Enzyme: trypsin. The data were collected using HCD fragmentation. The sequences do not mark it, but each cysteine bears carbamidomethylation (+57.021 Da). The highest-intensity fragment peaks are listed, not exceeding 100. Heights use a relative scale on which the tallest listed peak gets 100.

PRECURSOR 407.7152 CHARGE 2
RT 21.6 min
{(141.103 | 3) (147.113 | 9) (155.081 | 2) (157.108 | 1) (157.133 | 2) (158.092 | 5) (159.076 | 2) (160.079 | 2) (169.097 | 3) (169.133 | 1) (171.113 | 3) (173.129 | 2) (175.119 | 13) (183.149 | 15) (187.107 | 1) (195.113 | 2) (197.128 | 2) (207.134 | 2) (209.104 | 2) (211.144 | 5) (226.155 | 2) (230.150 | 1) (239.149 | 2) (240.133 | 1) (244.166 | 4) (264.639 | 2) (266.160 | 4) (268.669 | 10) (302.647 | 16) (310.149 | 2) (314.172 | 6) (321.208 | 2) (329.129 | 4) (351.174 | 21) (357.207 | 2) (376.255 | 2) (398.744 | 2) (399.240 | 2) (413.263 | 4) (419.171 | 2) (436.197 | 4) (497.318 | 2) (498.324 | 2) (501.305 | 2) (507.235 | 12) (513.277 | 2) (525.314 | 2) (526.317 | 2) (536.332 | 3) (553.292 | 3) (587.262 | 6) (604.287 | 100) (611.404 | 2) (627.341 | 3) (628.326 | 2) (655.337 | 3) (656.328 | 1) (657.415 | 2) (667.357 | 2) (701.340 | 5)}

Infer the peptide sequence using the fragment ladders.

The precursor at m/z 407.7152, charge 2+, has a neutral mass of 813.416 Da.

y series (read from the C-terminus; start 19.018, water plus a proton):
y1 175.119: +156.101 = R
y3 436.197: +261.078 = perhaps C(+57.02) + T, or M(+15.99) + N (order unknown)
y4 507.235: +71.038 = A
y5 604.287: +97.052 = P
y6 701.340: +97.053 = P
Spacing between the final y ion and MH+: 113.08 = L/I

These singly charged ions give only part of the sequence: LPPA<gap 261.078>R. Each L may be isoleucine.

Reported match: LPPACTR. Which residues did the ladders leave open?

261.078: C[Carbamidomethyl]T, 261.078 by calculation
Peptide mass: 813.417 Da (calculated).

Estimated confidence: confident
Fragment matches:
ion	m/z
y5	604.287
y6 2+	351.174
y5 2+	302.647
a2	183.149
y1	175.119
y4	507.235
y5-NH3	587.262
y6	701.340
b2	211.144
y1-NH3	158.092
internal-PAC	329.129
y3	436.197
internal-PA-CO	141.103
internal-PA	169.097
y3-NH3	419.171
internal-PP	195.113
y1-H2O	157.108